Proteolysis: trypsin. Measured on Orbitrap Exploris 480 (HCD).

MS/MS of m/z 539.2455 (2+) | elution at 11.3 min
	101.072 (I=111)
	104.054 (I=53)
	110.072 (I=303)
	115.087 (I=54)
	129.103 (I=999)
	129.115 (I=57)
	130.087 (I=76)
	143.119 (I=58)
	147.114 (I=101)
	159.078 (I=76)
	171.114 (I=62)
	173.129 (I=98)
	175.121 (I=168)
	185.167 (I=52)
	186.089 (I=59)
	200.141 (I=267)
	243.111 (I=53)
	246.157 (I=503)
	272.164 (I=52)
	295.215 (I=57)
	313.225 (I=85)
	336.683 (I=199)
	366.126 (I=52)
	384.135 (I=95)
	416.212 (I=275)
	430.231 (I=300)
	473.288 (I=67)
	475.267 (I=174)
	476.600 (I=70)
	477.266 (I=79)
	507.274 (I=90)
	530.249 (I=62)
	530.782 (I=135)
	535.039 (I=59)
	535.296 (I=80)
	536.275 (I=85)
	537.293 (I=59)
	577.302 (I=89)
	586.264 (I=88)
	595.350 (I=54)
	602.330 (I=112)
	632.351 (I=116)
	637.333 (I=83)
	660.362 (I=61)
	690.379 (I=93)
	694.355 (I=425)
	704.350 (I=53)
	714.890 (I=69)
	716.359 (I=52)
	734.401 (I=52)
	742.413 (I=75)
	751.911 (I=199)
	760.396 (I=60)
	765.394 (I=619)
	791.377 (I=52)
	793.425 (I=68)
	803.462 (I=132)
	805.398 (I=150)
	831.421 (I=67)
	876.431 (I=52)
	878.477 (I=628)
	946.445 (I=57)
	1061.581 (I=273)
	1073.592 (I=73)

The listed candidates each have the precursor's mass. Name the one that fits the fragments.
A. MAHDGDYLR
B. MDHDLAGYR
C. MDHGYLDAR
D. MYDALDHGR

C, sequence MDHGYLDAR. For the b and y ions, the match counts are 2 for A, 6 for B, 8 for C and 2 for D.

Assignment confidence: 0.99
Fragment annotation: 104.054 [imm M], 110.072 [imm H], 129.115 [imm R], 175.121 [y1], 246.157 [y2], 366.126 [b3-H2O], 384.135 [b3], 416.212 [y7 2+], 637.333 [y5], 694.355 [y6], 831.421 [y7], 946.445 [y8]
Likely co-fragmented peptide: AKIYEQIGR, charge 2, m/z 539.31; its peaks: 200.141 [b2], 313.225 [b3], 473.288 [y4], 602.330 [y5], 765.394 [y6], 878.477 [y7]